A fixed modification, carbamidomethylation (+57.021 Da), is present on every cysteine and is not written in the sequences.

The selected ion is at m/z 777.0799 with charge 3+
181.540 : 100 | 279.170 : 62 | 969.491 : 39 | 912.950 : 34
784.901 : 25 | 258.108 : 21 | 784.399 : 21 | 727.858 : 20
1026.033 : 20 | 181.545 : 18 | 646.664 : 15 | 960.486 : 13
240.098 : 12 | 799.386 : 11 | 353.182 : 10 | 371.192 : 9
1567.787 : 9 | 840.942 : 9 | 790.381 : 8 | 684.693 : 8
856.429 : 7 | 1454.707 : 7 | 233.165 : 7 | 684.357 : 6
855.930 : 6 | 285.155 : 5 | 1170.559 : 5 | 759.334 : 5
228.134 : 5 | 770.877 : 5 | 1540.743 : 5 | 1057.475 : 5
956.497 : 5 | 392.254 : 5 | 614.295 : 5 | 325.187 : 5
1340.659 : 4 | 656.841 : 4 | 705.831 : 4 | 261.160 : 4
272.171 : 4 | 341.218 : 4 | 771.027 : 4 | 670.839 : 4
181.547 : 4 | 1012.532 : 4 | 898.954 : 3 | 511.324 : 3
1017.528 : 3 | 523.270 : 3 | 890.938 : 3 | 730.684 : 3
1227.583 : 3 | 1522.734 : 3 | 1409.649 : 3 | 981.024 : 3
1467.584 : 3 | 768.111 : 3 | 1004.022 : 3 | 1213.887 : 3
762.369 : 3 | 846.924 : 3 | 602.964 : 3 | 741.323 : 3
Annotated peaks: 279.170: y2, 392.254: y3, 258.108: b2, 371.192: b3, 1540.743: b13, 770.877: b13(2+), 799.386: b14(2+), 855.930: b15(2+), 912.950: b16(2+), 969.491: b17(2+), 1026.033: b18(2+), 261.160: y2-H2O, 240.098: b2-H2O, 353.182: b3-H2O, 1409.649: b12-H2O, 1522.734: b13-H2O, 762.369: b13-NH3(2+), 790.381: b14-H2O(2+), 846.924: b15-H2O(2+), 960.486: b17-H2O(2+), 1017.528: b18-NH3(2+), 228.134: internal LN, 285.155: internal GLN, 341.218: internal LNL, 856.429: b15(2+) M+1
Top hit: EQLPESAYMHQLLGLNLLFL
Conf.: probable, 90%
Alternatives: n/a
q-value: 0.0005 | Observed mass: 2328.218 Da | Order not fixed by the main ion series: E1-Q2, P4-L13, F19-L20

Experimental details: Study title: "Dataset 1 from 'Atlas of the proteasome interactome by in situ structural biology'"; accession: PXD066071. The origin of the sample is Homo sapiens. Conditions of this sample: treatment: in situ SDA crosslinking with UV; fraction: SEC fraction 5. The sample was digested using trypsin. Acquisition instrument: Orbitrap Eclipse.